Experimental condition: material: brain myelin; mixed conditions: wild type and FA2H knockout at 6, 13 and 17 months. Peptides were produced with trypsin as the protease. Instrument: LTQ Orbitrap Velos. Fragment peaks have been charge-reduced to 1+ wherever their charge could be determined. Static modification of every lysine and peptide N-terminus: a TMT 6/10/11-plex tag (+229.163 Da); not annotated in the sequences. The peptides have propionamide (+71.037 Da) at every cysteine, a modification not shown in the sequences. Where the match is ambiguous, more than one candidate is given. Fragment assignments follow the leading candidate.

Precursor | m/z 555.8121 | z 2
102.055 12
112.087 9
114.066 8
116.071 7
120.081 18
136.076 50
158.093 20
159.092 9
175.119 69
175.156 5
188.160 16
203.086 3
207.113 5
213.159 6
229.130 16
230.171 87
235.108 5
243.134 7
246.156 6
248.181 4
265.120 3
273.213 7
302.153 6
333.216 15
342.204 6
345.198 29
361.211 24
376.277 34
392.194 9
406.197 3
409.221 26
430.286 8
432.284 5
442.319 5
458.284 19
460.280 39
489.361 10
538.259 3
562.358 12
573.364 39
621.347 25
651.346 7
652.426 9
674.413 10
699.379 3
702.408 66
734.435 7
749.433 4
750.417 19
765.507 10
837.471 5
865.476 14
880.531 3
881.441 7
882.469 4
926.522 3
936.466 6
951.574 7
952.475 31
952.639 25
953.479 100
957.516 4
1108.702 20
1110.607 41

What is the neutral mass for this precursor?
The value is 1109.610 Da, the product of (m/z − 1.00728) and 2.

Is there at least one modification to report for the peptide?
No reportable modification.

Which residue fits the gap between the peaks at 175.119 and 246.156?
The difference is 71.037, which corresponds to alanine (A), residue mass 71.037.

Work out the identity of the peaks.
102.055  immonium E
112.087  immonium R-NH3
136.076  immonium Y
158.093  y1-NH3
175.119  y1
229.130  y2-NH3
230.171  intact tag
246.156  y2
333.216  a1
342.204  int VLE
361.211  b1
392.194  y3-NH3
406.197  int LEY
409.221  y3
432.284  a2
460.280  b2
538.259  y4
573.364  b3
651.346  y5
674.413  a4
702.408  b4
750.417  y6
837.471  a5
865.476  b5

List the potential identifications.
MVLEYAR
Reliability: 0.99
Could also be: none

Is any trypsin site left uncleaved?
Missed cleavages: none.

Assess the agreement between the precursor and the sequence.
Referenced to the computed m/z of 555.8126, the error is -0.9 ppm.